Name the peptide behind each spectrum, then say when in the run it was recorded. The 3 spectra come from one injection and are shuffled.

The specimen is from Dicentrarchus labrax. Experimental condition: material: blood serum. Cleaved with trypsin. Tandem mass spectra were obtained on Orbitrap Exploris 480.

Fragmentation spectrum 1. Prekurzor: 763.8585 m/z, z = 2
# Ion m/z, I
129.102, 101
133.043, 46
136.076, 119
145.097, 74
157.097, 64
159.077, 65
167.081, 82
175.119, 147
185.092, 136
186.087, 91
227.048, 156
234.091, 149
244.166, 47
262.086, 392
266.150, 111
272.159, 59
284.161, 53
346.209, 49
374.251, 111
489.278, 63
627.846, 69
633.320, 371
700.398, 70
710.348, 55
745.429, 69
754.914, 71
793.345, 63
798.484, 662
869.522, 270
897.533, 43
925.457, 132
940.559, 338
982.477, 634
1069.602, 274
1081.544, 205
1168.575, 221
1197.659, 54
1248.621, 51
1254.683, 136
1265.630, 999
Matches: {"TC[+57.0215]PSVGYQC[+57.0215]SVLR": "99%"}
Matched peaks:
129.102 int VG-CO
133.043 imm. C(cam)
136.076 imm. Y
157.097 int VG
167.081 int PS-H2O
175.119 y1
185.092 int PS
234.091 a2
262.086 b2
266.150 int PSV-H2O
284.161 int PSV
633.320 y11^2+
925.457 y7
982.477 y8
1081.544 y9
1168.575 y10
1265.630 y11
Eluted at 43.1 min

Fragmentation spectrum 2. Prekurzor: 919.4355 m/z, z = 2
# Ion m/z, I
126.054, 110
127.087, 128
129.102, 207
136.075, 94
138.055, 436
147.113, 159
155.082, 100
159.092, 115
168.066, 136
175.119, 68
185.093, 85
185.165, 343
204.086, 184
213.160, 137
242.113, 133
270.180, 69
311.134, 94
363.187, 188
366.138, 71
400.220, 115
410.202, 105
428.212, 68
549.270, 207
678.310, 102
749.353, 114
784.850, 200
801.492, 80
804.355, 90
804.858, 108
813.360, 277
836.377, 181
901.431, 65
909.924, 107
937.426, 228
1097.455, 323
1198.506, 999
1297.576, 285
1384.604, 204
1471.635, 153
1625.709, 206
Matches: {"LVGPSSVTC[+57.0215]TSAEWSEK": "99%"}
Matched peaks:
127.087 int GP-CO
129.102 y1-H2O
147.113 y1
155.082 int GP
159.092 imm. W
185.093 int PS
185.165 a2
213.160 b2
242.113 int GPS
270.180 b3
363.187 y3
549.270 y4
678.310 y5
749.353 y6
784.850 y14^2+
804.355 y15-H2O^2+
804.858 y15-H2O^2+ iso1
813.360 y15^2+
836.377 y7
937.426 y8
1097.455 y9
1198.506 y10
1297.576 y11
1384.604 y12
1471.635 y13
1625.709 y15
Eluted at 53.4 min

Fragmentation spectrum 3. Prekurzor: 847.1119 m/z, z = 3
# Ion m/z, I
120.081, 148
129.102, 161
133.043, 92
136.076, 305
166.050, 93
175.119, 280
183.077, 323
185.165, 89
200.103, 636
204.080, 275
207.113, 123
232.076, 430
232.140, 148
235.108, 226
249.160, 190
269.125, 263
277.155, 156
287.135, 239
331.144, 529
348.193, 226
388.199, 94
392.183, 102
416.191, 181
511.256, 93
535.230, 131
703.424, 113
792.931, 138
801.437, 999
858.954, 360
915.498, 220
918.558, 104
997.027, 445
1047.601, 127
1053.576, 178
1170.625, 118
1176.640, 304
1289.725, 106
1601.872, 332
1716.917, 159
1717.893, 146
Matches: {"AQSFIYIDPTNIEESKTWLKR": "99%"}
Matched peaks:
120.081 imm. F
136.076 imm. Y
175.119 y1
183.077 b2-NH3
200.103 b2
207.113 int SF-CO
235.108 int SF
249.160 int IY-CO
269.125 b3-H2O
277.155 int IY
287.135 b3
348.193 int SFI
392.183 int YID
416.191 b4-H2O
511.256 int SFIY
703.424 y5
792.931 y13-NH3^2+
801.437 y13^2+
858.954 y14^2+
915.498 y15^2+
918.558 y7
997.027 y16^2+
1047.601 y8
1053.576 y17^2+
1170.625 y19^2+
1176.640 y9
1289.725 y10
1601.872 y13
1716.917 y14
Eluted at 75.0 min